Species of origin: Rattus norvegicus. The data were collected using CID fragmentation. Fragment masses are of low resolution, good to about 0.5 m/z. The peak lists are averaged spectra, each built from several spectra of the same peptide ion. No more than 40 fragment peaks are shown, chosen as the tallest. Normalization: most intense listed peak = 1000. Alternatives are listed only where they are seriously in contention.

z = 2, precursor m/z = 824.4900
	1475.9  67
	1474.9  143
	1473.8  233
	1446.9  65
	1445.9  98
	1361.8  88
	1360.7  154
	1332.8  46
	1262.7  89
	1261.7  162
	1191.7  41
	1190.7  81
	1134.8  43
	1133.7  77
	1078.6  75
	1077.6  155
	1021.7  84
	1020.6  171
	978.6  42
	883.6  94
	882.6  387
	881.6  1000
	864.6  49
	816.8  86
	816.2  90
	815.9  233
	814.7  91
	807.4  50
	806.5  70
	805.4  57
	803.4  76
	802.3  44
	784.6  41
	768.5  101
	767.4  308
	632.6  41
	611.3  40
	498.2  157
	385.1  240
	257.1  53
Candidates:
- C(+39.99)LQLLRPGGVLAVLR: 99%
Theoretical neutral mass: 1646.9654 Da; Matched intensity: 79%; Backbone bonds with an ion: 12 of 14
Interpreted peaks: 784.6 = y8, 881.6 = y9, 632.6 = y12^2, 257.1 = b2, 385.1 = b3, 498.2 = b4, 611.3 = b5, 767.4 = b6, 978.6 = b9, 1077.6 = b10, 1190.7 = b11, 1261.7 = b12, 1360.7 = b13, 1473.8 = b14, 1020.6 = y10-17, 1133.7 = y11-17, 1332.8 = a13, 1445.9 = a14, 768.5 = b6 iso1, 882.6 = y9 iso1, 1021.7 = y10-17 iso1, 1078.6 = b10 iso1, 1134.8 = y11-17 iso1, 1191.7 = b11 iso1, 1262.7 = b12 iso1, 1361.8 = b13 iso1, 1474.9 = b14 iso1